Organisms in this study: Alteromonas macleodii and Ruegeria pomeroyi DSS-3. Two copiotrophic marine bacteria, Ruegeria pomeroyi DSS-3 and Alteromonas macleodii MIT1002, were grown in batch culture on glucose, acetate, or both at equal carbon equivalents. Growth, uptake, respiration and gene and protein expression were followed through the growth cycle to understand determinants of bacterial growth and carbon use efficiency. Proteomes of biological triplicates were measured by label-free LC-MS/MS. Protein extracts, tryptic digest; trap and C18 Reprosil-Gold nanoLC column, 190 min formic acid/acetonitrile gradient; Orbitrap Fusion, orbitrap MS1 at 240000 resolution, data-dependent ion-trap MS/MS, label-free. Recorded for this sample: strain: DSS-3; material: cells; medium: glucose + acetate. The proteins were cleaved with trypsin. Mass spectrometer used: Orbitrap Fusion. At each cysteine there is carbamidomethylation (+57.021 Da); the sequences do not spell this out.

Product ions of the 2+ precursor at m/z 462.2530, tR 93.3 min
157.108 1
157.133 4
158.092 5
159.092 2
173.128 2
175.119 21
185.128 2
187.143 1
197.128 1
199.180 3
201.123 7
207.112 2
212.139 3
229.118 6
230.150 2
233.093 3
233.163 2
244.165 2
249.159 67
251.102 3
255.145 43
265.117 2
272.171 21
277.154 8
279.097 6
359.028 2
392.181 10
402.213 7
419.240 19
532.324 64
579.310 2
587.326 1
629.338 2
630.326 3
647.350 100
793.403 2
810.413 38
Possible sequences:
#1 LYDLFPR: 99%
Molecular formula: C45H66N10O11
Precursor error: +0.2 ppm
Explained intensity: 92%
Bond coverage: 6 of 6
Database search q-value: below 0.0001
Source protein: Branched-chain amino acid ABC transporter, ATP-binding protein (SPO1017, Q5LUN6)
Location: 134-140
Protein's organism: Ruegeria pomeroyi
Order not fixed by the main ion series: none
Ion assignments:
157.108 1 y1-H2O
157.133 4 n/a
158.092 5 y1-NH3
159.092 2 n/a
173.128 2 n/a
175.119 21 y1
185.128 2 n/a
187.143 1 n/a
197.128 1 n/a
199.180 3 n/a
201.123 7 internal DL-CO
207.112 2 n/a
212.139 3 n/a
229.118 6 internal DL
230.150 2 n/a
233.093 3 n/a
233.163 2 n/a
244.165 2 n/a
249.159 67 a2
251.102 3 internal YD-CO
255.145 43 y2-NH3
265.117 2 n/a
272.171 21 y2
277.154 8 b2
279.097 6 internal YD
359.028 2 n/a
392.181 10 b3
402.213 7 y3-NH3
419.240 19 y3
532.324 64 y4
579.310 2 n/a
587.326 1 n/a
629.338 2 y5-H2O
630.326 3 y5-NH3
647.350 100 y5
793.403 2 n/a
810.413 38 y6